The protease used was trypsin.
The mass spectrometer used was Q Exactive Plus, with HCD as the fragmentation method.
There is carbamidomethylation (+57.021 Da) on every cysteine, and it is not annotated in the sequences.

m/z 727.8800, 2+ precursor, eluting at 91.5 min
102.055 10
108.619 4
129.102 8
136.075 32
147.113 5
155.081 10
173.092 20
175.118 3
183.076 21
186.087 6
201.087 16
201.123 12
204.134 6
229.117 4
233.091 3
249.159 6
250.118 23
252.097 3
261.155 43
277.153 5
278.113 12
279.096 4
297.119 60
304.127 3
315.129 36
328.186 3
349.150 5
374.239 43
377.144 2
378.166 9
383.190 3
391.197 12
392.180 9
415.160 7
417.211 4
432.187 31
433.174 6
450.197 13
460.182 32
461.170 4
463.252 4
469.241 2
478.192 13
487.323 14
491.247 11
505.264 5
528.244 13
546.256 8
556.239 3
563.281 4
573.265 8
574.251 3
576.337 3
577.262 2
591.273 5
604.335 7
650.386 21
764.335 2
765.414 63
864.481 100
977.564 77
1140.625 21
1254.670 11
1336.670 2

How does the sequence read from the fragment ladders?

The precursor has m/z 727.8800 and charge 2+, which gives a neutral mass of 1453.745 Da.

y series read C-terminus first; origin at water plus a proton (19.018):
y1 147.113: +128.095 = K
y2 204.134: +57.021 = G
y3 261.155: +57.021 = G
y4 374.239: +113.084 = L/I
y5 487.323: +113.084 = L/I
y6 650.386: +163.063 = Y
y7 765.414: +115.028 = D
y8 864.481: +99.067 = V
y9 977.564: +113.083 = L/I
y10 1140.625: +163.061 = Y
y11 1254.670: +114.045 = N
Spacing between the final y ion and MH+: 200.08 = a gap (could be A + E, in either order)

For the b series, read from the N-terminus and start from a proton (1.007):
b2 201.087: +200.080 = a gap (could be A + E, in either order)
b3 315.129: +114.042 = N
b4 478.192: +163.063 = Y
b5 591.273: +113.081 = L/I

So far the sequence reads <gap 200.080>NYLVDYLLGGK, with masses in place of the unread parts. L stands for leucine or isoleucine, which have the same mass.

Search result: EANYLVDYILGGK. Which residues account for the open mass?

- EA: calculated 200.080, observed 200.080
Whole peptide: calculated 1453.745 Da, measured 1453.745.

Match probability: 99%
Ions assigned:
a1+ 102.06
y1-H2O+ 129.10
Imm-Y 136.08
y1+ 147.11
a2+ 173.09
b2-H2O+ 183.08
int(AN) 186.09
b2+ 201.09
y2+ 204.13
int(YL-CO) 249.16
int(NY-CO) 250.12
y3+ 261.16
int(YL) 277.15
int(NY) 278.11
int(DY) 279.10
b3-H2O+ 297.12
b3+ 315.13
int(LVD) 328.19
int(ANY) 349.15
y4+ 374.24
int(VDY) 378.17
int(NYL) 391.20
int(DYI) 392.18
a4+ 450.20
b4-H2O+ 460.18
b4-NH3+ 461.17
b4+ 478.19
y5+ 487.32
int(YLVD) 491.25
int(DYIL) 505.26
a5+ 563.28
b5-H2O+ 573.27
b5-NH3+ 574.25
b5+ 591.27
y6+ 650.39
y7+ 765.41
y8+ 864.48
y9+ 977.56
y10+ 1140.63
y11+ 1254.67